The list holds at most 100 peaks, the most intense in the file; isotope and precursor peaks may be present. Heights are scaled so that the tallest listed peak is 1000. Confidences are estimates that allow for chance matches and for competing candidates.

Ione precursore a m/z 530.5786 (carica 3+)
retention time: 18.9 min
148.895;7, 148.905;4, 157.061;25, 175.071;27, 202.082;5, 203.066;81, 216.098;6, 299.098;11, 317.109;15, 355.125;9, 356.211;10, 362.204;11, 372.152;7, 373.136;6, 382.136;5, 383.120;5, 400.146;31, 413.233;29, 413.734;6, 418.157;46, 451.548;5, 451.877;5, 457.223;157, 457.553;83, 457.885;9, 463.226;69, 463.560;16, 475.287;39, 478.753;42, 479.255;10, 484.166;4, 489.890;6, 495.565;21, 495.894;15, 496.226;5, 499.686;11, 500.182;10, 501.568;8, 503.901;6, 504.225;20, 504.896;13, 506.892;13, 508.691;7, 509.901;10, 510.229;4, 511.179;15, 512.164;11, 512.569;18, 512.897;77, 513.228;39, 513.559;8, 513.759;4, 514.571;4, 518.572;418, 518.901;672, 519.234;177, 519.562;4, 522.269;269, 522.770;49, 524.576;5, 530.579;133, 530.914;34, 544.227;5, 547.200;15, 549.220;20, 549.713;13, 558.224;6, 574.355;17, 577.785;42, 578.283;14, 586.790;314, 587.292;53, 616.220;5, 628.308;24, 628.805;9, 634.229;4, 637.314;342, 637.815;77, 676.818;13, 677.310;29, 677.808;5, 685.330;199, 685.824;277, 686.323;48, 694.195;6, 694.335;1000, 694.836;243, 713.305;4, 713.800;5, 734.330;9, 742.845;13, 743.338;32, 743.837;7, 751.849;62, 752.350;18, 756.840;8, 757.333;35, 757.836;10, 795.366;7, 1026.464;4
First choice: SDNTESMNHVITNK - 0.99
PTMs: none | Theoretical neutral mass: 1588.7151 Da | Matched intensity: 65% | Cleavages seen: 11 of 13 | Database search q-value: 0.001 | Protein: Putative transcriptional regulator, AsnC family (NVIE_029540, A0A060HW21) | Stretches of unproven order: T12-K14
What each peak is:
175.071	a2+
203.066	b2+
216.098	internal NT
299.098	b3-H2O+
317.109	b3+
356.211	y6++
362.204	y3+
400.146	b4-H2O+
413.233	y7++
413.734	y7++ 13C
418.157	b4+
463.226	y12+++
463.560	y12+++ 13C
475.287	y4+
478.753	y8++
479.255	y8++ 13C
499.686	b9-H2O++
501.568	y13+++
508.691	b9++
513.759	y9-NH3++
522.269	y9++
522.770	y9++ 13C
524.576	precursor-H2O+++
530.579	precursor+++
530.914	precursor+++ 13C
547.200	b5+
549.220	b10-H2O++
549.713	b10-NH3++
558.224	b10++
574.355	y5+
577.785	y10-H2O++
578.283	y10-H2O++ 13C
586.790	y10++
587.292	y10++ 13C
616.220	b6-H2O+
628.308	y11-H2O++
628.805	y11-H2O++ 13C
634.229	b6+
637.314	y11++
637.815	y11++ 13C
685.330	y12-H2O++
685.824	y12-NH3++
686.323	y12-NH3++ 13C
694.335	y12++
694.836	y12++ 13C
713.305	b13-H2O++
713.800	b13-NH3++
742.845	y13-H2O++
743.338	y13-NH3++
743.837	y13-NH3++ 13C
751.849	y13++
752.350	y13++ 13C
795.366	precursor++

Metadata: Comparative proteomics of histones and chromatin proteins across eukaryotes and archaea, to map histone post-translational modifications and reconstruct chromatin evolution. Histones were acid-extracted from diverse species and analysed by LC-MS/MS; this deposit holds a single run from Acanthamoeba castellanii. Nuclei isolation, acid (HCl or H2SO4) histone extraction, TCA precipitation; propionic anhydride derivatization, trypsin digestion, phenyl isocyanate derivatization; EASY-nLC 1000, 50 cm C18, 90 min gradient, Orbitrap Fusion Lumos, positive DDA with CID and HCD. Conditions of this sample: organism: Acanthamoeba castellanii; extract: acid-extracted histones. Digestion enzyme: trypsin. The measurements used Orbitrap Fusion Lumos as the mass spectrometer and CID for fragmentation.